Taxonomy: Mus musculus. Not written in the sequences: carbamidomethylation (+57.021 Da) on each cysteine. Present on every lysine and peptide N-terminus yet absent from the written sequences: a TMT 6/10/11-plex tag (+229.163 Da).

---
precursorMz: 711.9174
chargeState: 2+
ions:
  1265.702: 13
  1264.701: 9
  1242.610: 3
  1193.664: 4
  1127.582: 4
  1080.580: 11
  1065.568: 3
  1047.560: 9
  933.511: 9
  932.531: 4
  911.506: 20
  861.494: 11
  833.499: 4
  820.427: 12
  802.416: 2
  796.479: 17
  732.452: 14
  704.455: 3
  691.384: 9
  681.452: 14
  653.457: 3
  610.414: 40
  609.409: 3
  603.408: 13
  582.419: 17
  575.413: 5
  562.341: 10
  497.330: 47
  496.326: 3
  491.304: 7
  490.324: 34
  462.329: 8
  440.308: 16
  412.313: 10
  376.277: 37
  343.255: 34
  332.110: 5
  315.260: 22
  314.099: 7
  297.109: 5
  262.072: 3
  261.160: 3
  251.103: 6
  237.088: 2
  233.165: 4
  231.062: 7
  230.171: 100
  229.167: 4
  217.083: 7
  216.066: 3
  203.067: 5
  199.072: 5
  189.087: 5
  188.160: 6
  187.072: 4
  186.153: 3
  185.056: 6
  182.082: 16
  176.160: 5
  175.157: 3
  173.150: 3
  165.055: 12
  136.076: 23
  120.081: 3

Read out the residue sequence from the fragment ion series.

The precursor appears at m/z 711.9174 with charge 2+; its neutral mass is 1421.820 Da.

From a start of water plus a proton (19.018), the y ions read from the C-terminal end:
y1 376.277: +357.259 = K(+229.16)
y2 491.304: +115.027 = a mass that would fit D
y3 562.341: +71.037 = A
y4 691.384: +129.043 = E
y5 820.427: +129.043 = E
y6 933.511: +113.084 = L/I
y7 1080.580: +147.069 = F
Spacing between the final y ion and MH+: 342.25 = L/I with the terminal +229.16

Stepping through the b ions from the N-terminus, beginning from a proton (1.007):
b1 343.255: +342.248 = L/I with the terminal +229.16
b2 490.324: +147.069 = F
b3 603.408: +113.084 = L/I
b4 732.452: +129.044 = E
b5 861.494: +129.042 = E
b6 932.531: +71.037 = A
b7 1047.560: +115.029 = a mass that would fit D
Last b ion to MH+ minus water: 357.26 = K(+229.16)

Together the steps give LFLEEA[gap 115.029]K, with each open stretch written as its mass. Read L as L or I.

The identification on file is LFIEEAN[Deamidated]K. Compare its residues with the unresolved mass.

115.029: N[Deamidated], 115.027 by calculation
Calculated mass 1421.817 Da; observed 1421.820 Da.

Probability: 99%
Peak labels:
cleaved tag	230.17
y1	376.28
b1	343.26
b2	490.32
a1	315.26
b4	732.45
b3	603.41
y5	820.43
b5	861.49
y7	1080.58
y3	562.34
y4	691.38
y6	933.51
b7	1047.56
a2	462.33
y2	491.30
a3	575.41
b6	932.53
a5	833.50
immonium F	120.08
a4	704.46
y5-H2O	802.42